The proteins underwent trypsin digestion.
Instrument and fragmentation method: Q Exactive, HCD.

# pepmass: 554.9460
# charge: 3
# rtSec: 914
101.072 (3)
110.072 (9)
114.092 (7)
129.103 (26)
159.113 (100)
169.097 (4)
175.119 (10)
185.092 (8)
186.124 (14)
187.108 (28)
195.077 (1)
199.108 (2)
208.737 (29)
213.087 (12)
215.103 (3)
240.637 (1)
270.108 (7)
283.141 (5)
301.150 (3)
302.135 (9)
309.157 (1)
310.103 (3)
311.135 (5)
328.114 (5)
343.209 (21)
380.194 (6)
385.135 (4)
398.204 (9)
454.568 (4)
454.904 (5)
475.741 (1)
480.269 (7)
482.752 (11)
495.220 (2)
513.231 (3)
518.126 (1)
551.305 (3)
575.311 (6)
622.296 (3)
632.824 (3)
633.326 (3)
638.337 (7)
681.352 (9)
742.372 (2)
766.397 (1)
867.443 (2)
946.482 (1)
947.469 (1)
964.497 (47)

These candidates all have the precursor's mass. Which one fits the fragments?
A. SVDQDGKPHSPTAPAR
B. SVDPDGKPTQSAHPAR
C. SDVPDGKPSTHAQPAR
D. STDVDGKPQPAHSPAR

Best fit: B
Tally of matched b and y ions: 5 for A, 15 for B, 9 for C and 3 for D.

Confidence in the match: very high
Fragment annotation: immonium Q = 101.072, immonium H = 110.072, a2 = 159.113, b2-H2O = 169.097, y1 = 175.119, internal-DP-CO = 185.092, internal-GK = 186.124, b2 = 187.108, internal-PT = 199.108, internal-DP = 213.087, internal-VD = 215.103, y4 2+ = 240.637, internal-PDG = 270.108, internal-DGK = 301.150, b3 = 302.135, internal-DPD = 328.114, y3 = 343.209, internal-DPDG = 385.135, internal-PDGK = 398.204, y13 3+ = 454.568, y13 3+ M+1 = 454.904, y4 = 480.269, y9 2+ = 482.752, y5 = 551.305, y11 2+ = 575.311, internal-PTQSAH = 622.296, y12 2+ = 632.824, y12 2+ M+1 = 633.326, y6 = 638.337, y13 2+ = 681.352, y7 = 766.397, y8 = 867.443, y9-H2O = 946.482, y9-NH3 = 947.469, y9 = 964.497